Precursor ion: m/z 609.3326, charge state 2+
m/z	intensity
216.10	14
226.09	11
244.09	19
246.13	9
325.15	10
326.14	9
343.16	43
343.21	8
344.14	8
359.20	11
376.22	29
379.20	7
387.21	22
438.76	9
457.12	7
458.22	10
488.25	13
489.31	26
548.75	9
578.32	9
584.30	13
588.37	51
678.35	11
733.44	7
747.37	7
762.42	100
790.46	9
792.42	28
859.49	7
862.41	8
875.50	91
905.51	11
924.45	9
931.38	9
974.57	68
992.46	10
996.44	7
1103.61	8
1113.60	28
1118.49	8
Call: NEVLC(+71.04)VLTQK 99%
Precursor error: +1.7 ppm
Explained intensity: 66%
Bond coverage: 7 of 9
From protein: Gasdermin-E (GSDME, O60443)
Neutral mass: 1216.651 Da
Annotation: 376.22 (y3) | 489.31 (y4) | 588.37 (y5) | 762.42 (y6) | 875.50 (y7) | 974.57 (y8) | 1103.61 (y9) | 244.09 (b2) | 343.16 (b3) | 359.20 (y3-NH3) | 325.15 (b3-H2O) | 326.14 (b3-NH3) | 216.10 (a2) | 387.21 (internal VLC(+71.04)) | 488.25 (internal C(+71.04)VLT)

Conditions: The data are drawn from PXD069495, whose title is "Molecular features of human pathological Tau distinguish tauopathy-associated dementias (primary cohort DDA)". This sample is of Homo sapiens origin. Recorded for this sample: material: cerebral cortex; clinical group: Alzheimer disease; extract: sarkosyl-insoluble fraction. The peptides result from digestion with trypsin. The measurements were made on timsTOF Pro.